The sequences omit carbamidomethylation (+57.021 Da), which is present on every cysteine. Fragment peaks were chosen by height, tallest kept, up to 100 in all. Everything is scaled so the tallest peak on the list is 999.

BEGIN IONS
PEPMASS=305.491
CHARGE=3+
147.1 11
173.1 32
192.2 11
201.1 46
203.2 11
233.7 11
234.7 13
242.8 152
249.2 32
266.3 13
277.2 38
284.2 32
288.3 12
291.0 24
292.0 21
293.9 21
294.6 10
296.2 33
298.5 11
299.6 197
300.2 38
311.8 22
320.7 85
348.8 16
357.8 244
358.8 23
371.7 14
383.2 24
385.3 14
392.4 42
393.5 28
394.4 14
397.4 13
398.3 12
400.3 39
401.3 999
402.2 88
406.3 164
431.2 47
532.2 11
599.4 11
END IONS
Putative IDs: {"LSDDTVHK": "99%"}
Modifications: none
Chemical formula: C38H63N11O15
Monoisotopic mass: 913.4505 Da
Explained intensity: 68%
Backbone bonds with an ion: 6 of 7
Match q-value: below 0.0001
Measured neutral mass: 913.451 Da
Order not fixed by the main ion series: H7-K8
Interpreted peaks: y2 284.2 | y3 383.2 | y4^2 242.8 | y5^2 300.2 | y6^2 357.8 | y7^2 401.3 | b2 201.1 | b4 431.2 | a2 173.1 | prec-18^3 299.6

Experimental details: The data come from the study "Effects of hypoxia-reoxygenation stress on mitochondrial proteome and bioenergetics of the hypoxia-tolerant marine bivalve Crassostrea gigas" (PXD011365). Material from Magallana gigas was analysed. The sample: material: gill mitochondria; extract: phosphoprotein-enriched mitochondrial proteins. The proteins were cleaved with trypsin. Fragments were measured at unit resolution, so match them within 0.5 m/z.